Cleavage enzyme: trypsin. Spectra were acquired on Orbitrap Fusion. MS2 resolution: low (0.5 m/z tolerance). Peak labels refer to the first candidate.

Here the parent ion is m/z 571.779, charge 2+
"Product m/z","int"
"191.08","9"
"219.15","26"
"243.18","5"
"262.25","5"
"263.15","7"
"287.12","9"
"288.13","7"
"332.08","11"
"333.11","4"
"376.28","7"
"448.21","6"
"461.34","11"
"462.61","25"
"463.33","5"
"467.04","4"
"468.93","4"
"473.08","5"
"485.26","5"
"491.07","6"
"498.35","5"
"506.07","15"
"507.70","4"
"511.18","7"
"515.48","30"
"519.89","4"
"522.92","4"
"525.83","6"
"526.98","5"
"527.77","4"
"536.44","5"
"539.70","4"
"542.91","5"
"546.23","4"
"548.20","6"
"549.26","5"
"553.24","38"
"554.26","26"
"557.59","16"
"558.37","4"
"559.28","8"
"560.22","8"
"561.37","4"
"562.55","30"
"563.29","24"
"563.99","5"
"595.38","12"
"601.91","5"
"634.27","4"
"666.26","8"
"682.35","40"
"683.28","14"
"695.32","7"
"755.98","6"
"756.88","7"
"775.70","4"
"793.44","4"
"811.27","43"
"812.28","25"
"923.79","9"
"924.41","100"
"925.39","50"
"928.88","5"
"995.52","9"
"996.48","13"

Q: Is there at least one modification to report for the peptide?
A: The answer is no.

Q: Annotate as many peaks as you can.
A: y2 +DK 262.25 | y3 +W 448.21 | y4 +F 595.38 | y5 +S 682.35 | y6 +E 811.27 | y7 +L 924.41 | y7++ 462.61 | y8 +A 995.52 | b2 +FA 219.15 | b3 +L 332.08 | b4 +E 461.34 | b5 +S 548.20 | b6 +F 695.32 | b8 +WD 996.48 | y6-H2O 793.44 | a2 191.08 | precursor-H2O++ 562.55 | y5 M+1 683.28 | y6 M+1 812.28 | y7 M+1 925.39

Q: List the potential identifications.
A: FALESFWDK
Est. probability: 99%

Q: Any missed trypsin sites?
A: It has none.

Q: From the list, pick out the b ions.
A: b2, b3, b4, b5, b6 and b8.

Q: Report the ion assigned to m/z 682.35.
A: The peak at m/z 682.35 is assigned to y5, which represents the last 5 residues (SFWDK), charge 1+.

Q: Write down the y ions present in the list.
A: y2, y3, y4, y5, y6, y7 and y8.